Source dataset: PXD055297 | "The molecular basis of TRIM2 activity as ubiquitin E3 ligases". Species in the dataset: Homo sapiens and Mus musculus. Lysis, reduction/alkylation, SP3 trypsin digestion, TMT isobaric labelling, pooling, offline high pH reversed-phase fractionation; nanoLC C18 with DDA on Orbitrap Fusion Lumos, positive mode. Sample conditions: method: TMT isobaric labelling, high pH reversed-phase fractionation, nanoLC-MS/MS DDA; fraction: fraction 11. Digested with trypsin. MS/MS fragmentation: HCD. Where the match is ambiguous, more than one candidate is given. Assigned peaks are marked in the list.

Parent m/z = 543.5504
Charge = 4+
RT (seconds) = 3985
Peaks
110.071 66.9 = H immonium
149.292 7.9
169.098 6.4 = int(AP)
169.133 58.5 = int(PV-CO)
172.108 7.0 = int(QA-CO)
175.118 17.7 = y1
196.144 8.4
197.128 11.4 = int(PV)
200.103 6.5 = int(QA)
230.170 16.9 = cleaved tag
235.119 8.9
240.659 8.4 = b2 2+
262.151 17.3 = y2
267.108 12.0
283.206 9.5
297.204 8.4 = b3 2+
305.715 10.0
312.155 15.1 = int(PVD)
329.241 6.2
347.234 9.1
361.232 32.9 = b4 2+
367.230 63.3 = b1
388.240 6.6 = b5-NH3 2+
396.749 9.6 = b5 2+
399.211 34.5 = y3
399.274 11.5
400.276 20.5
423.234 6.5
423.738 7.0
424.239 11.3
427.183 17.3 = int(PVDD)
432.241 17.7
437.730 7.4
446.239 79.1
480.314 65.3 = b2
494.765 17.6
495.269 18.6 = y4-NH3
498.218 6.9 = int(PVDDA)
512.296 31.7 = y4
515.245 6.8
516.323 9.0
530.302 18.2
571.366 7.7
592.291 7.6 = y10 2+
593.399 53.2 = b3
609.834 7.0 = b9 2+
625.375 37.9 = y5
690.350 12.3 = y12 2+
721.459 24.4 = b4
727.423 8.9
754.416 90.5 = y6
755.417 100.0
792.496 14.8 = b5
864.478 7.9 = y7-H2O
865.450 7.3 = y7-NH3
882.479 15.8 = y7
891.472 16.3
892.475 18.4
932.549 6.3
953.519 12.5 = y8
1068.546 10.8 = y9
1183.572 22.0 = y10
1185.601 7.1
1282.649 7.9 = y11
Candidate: (tmt)-HLLQAPVDDAQEILHSR (confident, 99%)
Molecular formula: C92[13C]4H156N27[15N]O29
Matched intensity: 66%
Bond coverage: 16 of 16